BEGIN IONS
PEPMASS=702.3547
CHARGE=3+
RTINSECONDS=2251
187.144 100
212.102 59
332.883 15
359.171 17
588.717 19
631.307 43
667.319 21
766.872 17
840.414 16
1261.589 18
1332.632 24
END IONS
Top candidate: TLPNFSIASGSTHSTIETNK (confidence 0.60)
Observed mass: 2104.042 Da
Interpreted peaks: 1261.589 = y12 | 631.307 = y12++ | 1332.632 = y13 | 766.872 = y15++ | 840.414 = y16++ | 187.144 = a2 | 212.102 = internal PN | 359.171 = internal PNF

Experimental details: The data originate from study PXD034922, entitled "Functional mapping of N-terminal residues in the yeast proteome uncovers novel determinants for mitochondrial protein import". Species: Saccharomyces cerevisiae. IgG affinity purification of protein A-tagged NAT subunits with ribosomes; overnight trypsin digestion; nanoLC C18 50 cm column, 98 min gradient; Q Exactive Plus, positive mode, Top20 data-dependent HCD. The sample: strain: BY4741; material: cells; genotype: MAK3-protein A tagged; treatment: bait Mak3p (NatC); extract: IgG affinity purification of translating ribosomes (sel-TRAP). Proteins were proteolysed with trypsin. The data were collected using HCD fragmentation.